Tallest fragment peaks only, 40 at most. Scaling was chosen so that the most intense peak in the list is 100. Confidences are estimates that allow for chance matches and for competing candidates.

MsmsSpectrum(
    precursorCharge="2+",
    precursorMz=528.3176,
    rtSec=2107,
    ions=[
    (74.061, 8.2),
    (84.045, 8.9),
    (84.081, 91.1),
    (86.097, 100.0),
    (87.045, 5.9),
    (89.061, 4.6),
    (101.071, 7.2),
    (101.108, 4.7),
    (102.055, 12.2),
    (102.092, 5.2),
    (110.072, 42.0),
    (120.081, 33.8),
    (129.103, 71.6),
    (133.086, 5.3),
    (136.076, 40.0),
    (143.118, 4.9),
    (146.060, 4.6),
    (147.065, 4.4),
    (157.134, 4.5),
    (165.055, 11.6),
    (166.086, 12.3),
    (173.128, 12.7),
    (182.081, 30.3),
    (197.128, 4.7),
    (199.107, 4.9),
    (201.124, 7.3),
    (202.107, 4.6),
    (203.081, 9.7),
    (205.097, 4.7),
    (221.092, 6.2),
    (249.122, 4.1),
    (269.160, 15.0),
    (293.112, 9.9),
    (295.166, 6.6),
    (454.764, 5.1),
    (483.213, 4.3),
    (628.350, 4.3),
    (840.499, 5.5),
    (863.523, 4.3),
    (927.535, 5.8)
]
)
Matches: {"KSIVIM[Oxidation]VHI": 0.99}
PTMs: oxidation on M6; Formula: C48H86N12O12S; Theoretical neutral mass: 1054.6209 Da; Precursor error: -0.2 ppm; Explained intensity: 43%; Cleavages seen: 4 of 8; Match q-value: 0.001; Protein match: Phosducin-like protein (PDCL, Q13371); Location: 179-187; Species: Homo sapiens; Measured neutral mass: 1054.621 Da; Order taken from the database: I3-V4, I5-V7, H8-I9
Fragment matches:
* 269.160 = y2
* 628.350 = y5
* 840.499 = y7
* 927.535 = y8
* 199.107 = b2-NH3
* 101.108 = a1
* 84.081 = immonium K-NH3
* 86.097 = immonium L/I
* 110.072 = immonium H

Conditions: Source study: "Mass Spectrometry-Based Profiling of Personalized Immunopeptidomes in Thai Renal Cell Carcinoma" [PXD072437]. Organism(s): Homo sapiens. Recorded for this sample: material: kidney tumour tissue; clinical group: renal cell carcinoma; extract: HLA class I immunopeptides (W6/32 immunoprecipitation); fraction: 6. Protease: none. Instrument for these spectra: Q Exactive HF.